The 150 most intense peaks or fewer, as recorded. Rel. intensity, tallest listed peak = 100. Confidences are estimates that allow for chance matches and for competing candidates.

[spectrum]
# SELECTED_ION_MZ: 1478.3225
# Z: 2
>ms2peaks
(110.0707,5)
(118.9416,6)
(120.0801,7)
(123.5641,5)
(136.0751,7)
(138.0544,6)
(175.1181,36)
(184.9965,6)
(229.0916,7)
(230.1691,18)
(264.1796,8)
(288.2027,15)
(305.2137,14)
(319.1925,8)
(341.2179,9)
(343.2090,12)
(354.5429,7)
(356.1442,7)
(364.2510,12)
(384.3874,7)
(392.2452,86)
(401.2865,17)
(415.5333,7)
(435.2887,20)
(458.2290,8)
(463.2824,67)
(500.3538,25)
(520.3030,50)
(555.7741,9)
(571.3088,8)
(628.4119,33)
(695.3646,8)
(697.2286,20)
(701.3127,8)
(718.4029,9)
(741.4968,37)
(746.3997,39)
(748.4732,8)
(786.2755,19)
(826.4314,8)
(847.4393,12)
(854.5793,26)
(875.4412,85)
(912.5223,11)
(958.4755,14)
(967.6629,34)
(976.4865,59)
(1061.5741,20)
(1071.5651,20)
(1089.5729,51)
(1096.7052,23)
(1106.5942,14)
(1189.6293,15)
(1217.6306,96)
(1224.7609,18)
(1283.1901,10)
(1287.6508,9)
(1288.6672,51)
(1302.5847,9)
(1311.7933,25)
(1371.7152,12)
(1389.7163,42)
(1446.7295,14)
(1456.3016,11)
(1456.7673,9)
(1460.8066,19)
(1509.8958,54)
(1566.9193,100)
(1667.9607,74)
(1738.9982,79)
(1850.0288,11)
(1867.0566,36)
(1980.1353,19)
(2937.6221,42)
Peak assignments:
y1: 175.1181
y2: 288.2027
y3: 401.2865
y4: 500.3538
y5: 628.4119
y6: 741.4968
y7: 854.5793
y8: 967.6629
y9: 1096.7052
y10: 1224.7609
y11: 1311.7933
y13: 1509.8958
y14: 1566.9193
y15: 1667.9607
y16: 1738.9982
y17: 1867.0566
y18: 1980.1353
b1: 392.2452
b2: 463.2824
b3: 520.3030
b5: 746.3997
b6: 875.4412
b7: 976.4865
b8: 1089.5729
b9: 1217.6306
b10: 1288.6672
b11: 1389.7163
b12: 1446.7295
y17-NH3: 1850.0288
b7-H2O: 958.4755
b8-H2O: 1071.5651
b11-H2O: 1371.7152
a1: 364.2510
a2: 435.2887
a5: 718.4029
a6: 847.4393
a8: 1061.5741
a9: 1189.6293
LQV internal: 341.2179
PEE internal: 356.1442
intact tag: 305.2137
Likeliest peptide: [TMTpro]-SAGPEETLQATGPTSQELLLQVLLR
Confidence in the match: 0.99
Calculated monoisotopic mass: 2954.6249 Da | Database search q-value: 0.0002 | Species: Mus musculus | Neutral mass: 2954.630 Da | Residues the ladder does not order: P4-E5, P13-T14

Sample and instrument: The sample derives from Mus musculus. Experimental condition: strain: C57BL/6J; genotype: wild type; mixed in run: ages 6, 15, 24 and 30 months. For digestion, trypsin was used. What were the spectra measured on? Orbitrap Fusion Lumos.